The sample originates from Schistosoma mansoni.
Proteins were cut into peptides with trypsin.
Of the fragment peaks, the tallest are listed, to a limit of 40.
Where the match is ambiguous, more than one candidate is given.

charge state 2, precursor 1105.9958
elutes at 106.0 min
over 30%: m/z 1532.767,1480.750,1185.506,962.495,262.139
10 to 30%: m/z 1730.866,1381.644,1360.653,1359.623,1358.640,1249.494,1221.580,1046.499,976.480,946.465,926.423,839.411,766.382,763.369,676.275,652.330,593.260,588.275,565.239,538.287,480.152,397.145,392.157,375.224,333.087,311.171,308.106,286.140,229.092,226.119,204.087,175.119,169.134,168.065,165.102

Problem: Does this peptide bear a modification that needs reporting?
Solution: Yes, namely carbamidomethylation on C2 and oxidation on M6.

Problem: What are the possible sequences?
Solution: FC[Carbamidomethyl]DGLM[Oxidation]IHSGDPVNNYIDK (confident)

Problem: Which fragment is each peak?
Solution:
mz,ion
262.139,y2
286.140,internal DGL
308.106,b2
311.171,internal PVN
333.087,internal C[Carbamidomethyl]DG
375.224,y3
392.157,internal NNY
397.145,internal HSGD
480.152,b4
538.287,y4
588.275,internal PVNNY
652.330,y5
676.275,b6-CH4SO
766.382,y6
926.423,b8-CH4SO
962.495,y8
1185.506,b11-CH4SO
1221.580,y11
1249.494,b11
1358.640,y12

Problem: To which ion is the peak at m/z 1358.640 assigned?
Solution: m/z 1358.640 represents y12, namely the last 12 residues (HSGDPVNNYIDK), charge 1+.

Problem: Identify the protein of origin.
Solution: 40S ribosomal protein S3 (C4Q4Q6), residues 154 to 172.